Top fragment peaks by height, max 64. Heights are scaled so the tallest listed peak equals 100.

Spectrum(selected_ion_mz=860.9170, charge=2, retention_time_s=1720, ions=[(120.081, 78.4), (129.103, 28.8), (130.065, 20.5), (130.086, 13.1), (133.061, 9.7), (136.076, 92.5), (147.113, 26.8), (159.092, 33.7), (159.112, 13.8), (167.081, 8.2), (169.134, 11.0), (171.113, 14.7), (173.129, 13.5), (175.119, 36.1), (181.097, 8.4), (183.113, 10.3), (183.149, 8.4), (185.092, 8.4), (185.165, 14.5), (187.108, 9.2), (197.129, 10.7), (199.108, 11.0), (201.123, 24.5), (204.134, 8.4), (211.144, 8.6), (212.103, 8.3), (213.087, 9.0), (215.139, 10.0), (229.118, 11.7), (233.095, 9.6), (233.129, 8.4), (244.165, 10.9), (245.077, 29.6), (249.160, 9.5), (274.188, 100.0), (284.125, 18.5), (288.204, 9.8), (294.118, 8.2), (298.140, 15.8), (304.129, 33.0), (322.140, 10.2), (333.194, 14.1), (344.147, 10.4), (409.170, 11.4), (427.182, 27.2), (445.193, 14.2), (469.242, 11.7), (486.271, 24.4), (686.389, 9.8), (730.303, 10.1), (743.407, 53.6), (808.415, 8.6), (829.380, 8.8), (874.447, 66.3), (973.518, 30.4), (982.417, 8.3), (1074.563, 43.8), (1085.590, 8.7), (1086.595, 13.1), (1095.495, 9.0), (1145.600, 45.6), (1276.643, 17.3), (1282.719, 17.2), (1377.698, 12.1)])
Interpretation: EDVTMATVMGSLPDVR
Chance of being right: 0.99
Modified residues: none
Mass error: +1.3 ppm
Protein's organism: Homo sapiens
Precursor neutral mass: 1719.819 Da
Residues the ladder does not order: E1-D2, S11-L12, P13-D14
Explained peaks:
ion	m/z
y1	175.119
y2	274.188
y4	486.271
y6	686.389
y7	743.407
y8	874.447
y9	973.518
y10	1074.563
y11	1145.600
y12	1276.643
y13	1377.698
b2	245.077
b3	344.147
b4	445.193
y4-NH3	469.242
b4-H2O	427.182
b7-H2O	730.303
b8-H2O	829.380
int. VT-CO	173.129
int. VT-H2O	183.113
int. LP-CO	183.149
int. PD-CO	185.092
int. VT	201.123
int. LP	211.144
int. PD	213.087
int. TM	233.095

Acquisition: Species: Homo sapiens. Experimental condition: material: cerebral thrombus; clinical group: acute ischemic stroke with large vessel occlusion; treatment: mechanical thrombectomy; extract: gel portion 130-40 kDa, in-gel tryptic digest. The digest was prepared with trypsin. MS instrument: Q Exactive | fragmentation: HCD.